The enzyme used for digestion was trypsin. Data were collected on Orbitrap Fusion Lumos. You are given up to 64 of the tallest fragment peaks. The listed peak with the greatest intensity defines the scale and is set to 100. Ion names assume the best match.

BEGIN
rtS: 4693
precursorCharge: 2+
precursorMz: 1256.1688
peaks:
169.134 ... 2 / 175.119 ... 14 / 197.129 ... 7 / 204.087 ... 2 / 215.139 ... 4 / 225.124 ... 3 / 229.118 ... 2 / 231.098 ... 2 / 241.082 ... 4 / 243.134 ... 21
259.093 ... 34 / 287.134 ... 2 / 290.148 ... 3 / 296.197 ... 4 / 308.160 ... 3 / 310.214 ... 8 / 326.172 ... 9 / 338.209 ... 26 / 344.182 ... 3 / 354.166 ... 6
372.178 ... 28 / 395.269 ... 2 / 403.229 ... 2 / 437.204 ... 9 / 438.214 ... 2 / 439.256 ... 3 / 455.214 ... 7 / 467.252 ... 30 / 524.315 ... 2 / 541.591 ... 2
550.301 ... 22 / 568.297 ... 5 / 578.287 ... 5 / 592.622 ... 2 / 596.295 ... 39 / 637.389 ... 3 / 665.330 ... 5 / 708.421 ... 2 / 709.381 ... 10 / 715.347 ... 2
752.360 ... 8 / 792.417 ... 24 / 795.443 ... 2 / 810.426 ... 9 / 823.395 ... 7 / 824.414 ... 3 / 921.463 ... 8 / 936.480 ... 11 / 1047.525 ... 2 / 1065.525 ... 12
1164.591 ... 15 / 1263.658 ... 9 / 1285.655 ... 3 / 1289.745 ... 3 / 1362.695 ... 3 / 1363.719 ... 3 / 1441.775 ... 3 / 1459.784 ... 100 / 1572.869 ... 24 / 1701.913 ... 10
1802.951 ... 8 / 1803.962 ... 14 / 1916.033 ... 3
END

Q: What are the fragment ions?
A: 1459.78 (y13) | 596.30 (b5) | 259.09 (internal EE) | 467.25 (b4) | 372.18 (internal LEE) | 338.21 (b3) | 792.42 (b7-H2O) | 1572.87 (y14) | 550.30 (y4) | 243.13 (internal LE) | 1164.59 (y10) | 175.12 (y1) | 1803.96 (y16 isotope) | 1065.53 (y9) | 936.48 (y8) | 709.38 (b6) | 1701.91 (y15) | 326.17 (internal ELT-H2O) | 810.43 (b7) | 1263.66 (y11) | 921.46 (b8-H2O) | 310.21 (a3) | 752.36 (y6) | 1802.95 (y16) | 197.13 (a2) | 823.40 (y7) | 354.17 (internal LEE-H2O) | 665.33 (y5) | 568.30 (a5) | 578.29 (b5-H2O) | 241.08 (internal EE-H2O) | 215.14 (internal LT) | 296.20 (internal PVV) | 290.15 (y2) | 637.39 (internal PVVVEL) | 439.26 (a4) | 225.12 (b2) | 1441.78 (y13-H2O) | 344.18 (internal ELT) | 1916.03 (y17) | 229.12 (internal VE) | 231.10 (internal TE) | 403.23 (y3) | 395.27 (internal PVVV)

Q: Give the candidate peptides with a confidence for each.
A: (pyro)-QLLEELTELPVVVELASDFLDR
Est. probability: 99%
Lower-ranked matches: nothing close

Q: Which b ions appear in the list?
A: b2, b3, b4, b5, b6 and b7.